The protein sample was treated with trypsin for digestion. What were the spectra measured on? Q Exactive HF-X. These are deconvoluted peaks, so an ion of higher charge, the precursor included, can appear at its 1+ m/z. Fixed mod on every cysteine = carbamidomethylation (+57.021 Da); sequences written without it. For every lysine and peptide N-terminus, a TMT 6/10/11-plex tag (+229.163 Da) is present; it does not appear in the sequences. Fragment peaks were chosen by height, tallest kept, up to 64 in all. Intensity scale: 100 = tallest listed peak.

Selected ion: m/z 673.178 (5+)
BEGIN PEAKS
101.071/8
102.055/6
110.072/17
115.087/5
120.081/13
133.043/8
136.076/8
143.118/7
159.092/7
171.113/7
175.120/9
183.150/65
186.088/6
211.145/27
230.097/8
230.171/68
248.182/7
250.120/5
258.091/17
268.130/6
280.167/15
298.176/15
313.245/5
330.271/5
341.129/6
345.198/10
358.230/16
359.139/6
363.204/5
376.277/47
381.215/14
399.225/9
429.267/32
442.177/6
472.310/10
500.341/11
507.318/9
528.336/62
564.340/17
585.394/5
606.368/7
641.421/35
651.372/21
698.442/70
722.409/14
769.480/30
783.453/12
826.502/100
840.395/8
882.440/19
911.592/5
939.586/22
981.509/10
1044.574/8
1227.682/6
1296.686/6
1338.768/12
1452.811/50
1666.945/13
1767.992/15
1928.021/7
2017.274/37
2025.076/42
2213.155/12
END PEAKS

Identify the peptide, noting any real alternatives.
QAVLGAGLPISTPCTTINKVCASGMK - very high

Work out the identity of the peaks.
826.502 = b(7); 698.442 = b(5); 230.171 = intact tag; 183.150 = internal LP-CO; 528.336 = b(3); 1452.811 = y(9); 376.277 = y(1); 2025.076 = y(14); 641.421 = b(4); 429.267 = b(2); 769.480 = b(6); 211.145 = internal LP; 939.586 = b(8); 651.372 = y(4); 882.440 = y(6); 564.340 = y(3); 258.091 = internal PC; 358.230 = b(1); 298.176 = internal PIS; 280.167 = internal PIS-H2O; 1767.992 = y(12); 722.409 = y(5); 1666.945 = y(11); 2213.155 = y(16); 783.453 = y(10)^2; 1338.768 = y(8); 500.341 = a(3); 472.310 = internal NK; 981.509 = y(7); 507.318 = y(2); 399.225 = internal PIST; 133.043 = imm C(cam); 101.071 = imm Q; 230.097 = internal PC-CO; 1928.021 = y(13); 143.118 = internal AV-CO; 171.113 = internal AV; 186.088 = internal GAG; 359.139 = internal TPC; 341.129 = internal TPC-H2O; 911.592 = a(8); 585.394 = internal INK

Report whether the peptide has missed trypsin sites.
1 altogether: after K19.